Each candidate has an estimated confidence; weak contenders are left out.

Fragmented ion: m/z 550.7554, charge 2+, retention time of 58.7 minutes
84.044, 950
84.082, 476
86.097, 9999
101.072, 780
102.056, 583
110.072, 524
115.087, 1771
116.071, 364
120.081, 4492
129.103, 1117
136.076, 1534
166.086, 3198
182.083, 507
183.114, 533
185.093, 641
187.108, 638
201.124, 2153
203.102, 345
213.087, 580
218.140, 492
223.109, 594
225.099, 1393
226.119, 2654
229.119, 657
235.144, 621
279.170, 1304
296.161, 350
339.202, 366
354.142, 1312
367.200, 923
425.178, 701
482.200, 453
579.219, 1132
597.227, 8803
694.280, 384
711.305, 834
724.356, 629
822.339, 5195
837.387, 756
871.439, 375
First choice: SHEAGDPQLF
Match probability: 0.99
Modified residues: none
Chemical formula: C48H69N13O17
Theoretical neutral mass: 1099.4934 Da
Bonds covered: 8 of 9
Residues whose order the peaks leave open: S1-H2
Fragment annotation: y1 (166.086); y2 (279.170); b2 (225.099); b3 (354.142); b4 (425.178); b5 (482.200); b6 (597.227); b7 (694.280); b8 (822.339); b6-H2O (579.219); int DP-CO (185.093); int DP (213.087); int PQ (226.119); int PQL (339.202); E-H2O immonium (84.044); L/I immonium (86.097); Q immonium (101.072); E immonium (102.056); H immonium (110.072); F immonium (120.081)

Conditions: In terms of species, the sample is from Homo sapiens. Experimental condition: extract: MHC class I immunoprecipitated peptides. The peptides under study were measured in the absence of a protease digestion step. Instrument = orbitrap.